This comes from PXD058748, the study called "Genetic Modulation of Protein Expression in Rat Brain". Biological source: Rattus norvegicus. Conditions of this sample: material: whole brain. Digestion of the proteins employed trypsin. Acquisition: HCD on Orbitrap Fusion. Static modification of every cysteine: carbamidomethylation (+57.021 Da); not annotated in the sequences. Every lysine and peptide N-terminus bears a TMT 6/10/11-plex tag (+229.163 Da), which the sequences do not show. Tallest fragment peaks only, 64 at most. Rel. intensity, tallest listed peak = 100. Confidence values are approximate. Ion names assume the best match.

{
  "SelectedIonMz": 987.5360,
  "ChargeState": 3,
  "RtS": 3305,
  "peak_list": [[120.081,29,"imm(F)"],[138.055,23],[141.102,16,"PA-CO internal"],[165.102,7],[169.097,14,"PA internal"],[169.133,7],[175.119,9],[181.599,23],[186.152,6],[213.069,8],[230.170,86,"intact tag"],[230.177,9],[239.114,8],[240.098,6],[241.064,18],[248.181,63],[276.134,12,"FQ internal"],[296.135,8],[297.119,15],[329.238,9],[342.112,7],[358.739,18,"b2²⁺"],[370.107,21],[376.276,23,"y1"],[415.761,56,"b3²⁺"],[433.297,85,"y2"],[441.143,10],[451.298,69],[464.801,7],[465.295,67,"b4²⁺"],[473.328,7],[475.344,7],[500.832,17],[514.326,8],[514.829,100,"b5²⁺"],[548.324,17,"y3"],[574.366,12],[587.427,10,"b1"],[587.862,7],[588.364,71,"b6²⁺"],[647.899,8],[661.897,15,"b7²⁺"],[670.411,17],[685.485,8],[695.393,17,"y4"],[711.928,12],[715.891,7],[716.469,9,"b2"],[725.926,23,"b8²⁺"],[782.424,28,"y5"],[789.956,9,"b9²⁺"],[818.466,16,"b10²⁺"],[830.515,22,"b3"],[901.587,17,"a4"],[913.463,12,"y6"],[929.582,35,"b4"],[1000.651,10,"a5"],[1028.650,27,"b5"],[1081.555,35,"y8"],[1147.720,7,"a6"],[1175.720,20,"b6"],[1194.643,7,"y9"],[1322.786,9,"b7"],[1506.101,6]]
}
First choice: KENVVFFQQGMLPAMSFDGK
How sure: 99%
PTMs: only the fixed ones
Mass error: -1.6 ppm
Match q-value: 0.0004
From protein: UDP-N-acetylglucosamine pyrophosphorylase 1 (Uap1, D3ZF39)
Residues: 188-207
Species: Rattus norvegicus